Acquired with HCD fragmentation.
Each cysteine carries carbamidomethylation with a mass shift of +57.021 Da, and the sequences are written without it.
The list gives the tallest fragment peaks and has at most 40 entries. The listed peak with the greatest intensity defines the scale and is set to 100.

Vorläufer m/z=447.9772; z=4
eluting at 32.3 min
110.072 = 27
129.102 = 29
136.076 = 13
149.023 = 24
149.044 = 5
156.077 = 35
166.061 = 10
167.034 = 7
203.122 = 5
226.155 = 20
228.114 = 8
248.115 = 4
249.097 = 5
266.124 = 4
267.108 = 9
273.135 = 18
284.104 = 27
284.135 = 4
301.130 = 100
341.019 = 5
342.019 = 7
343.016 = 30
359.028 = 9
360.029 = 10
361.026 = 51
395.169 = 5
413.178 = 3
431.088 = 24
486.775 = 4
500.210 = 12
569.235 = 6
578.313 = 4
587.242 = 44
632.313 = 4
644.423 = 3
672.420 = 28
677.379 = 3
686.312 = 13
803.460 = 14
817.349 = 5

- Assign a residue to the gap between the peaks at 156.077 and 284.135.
  The gap comes to 128.058. The residue that fits is glutamine (Q), residue mass 128.059.

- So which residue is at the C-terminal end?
  Histidine (H).

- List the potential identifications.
  1) YHPKPVLHMVSSEQH (confidence 0.99)

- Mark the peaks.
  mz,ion
110.072,imm H
136.076,imm Y
156.077,y1
226.155,internal PK
266.124,y2-H2O
267.108,y2-NH3
273.135,a2
284.135,y2
301.130,b2
395.169,y3-H2O
413.178,y3
486.775,b8^2+
500.210,y4
569.235,y5-H2O
578.313,internal PVLHM
587.242,y5
632.313,y11^2+
672.420,internal PKPVLH
677.379,internal PVLHMV
686.312,y6
817.349,y7

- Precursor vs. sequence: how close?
  m/z (calc) = 447.9767; error = +1.1 ppm.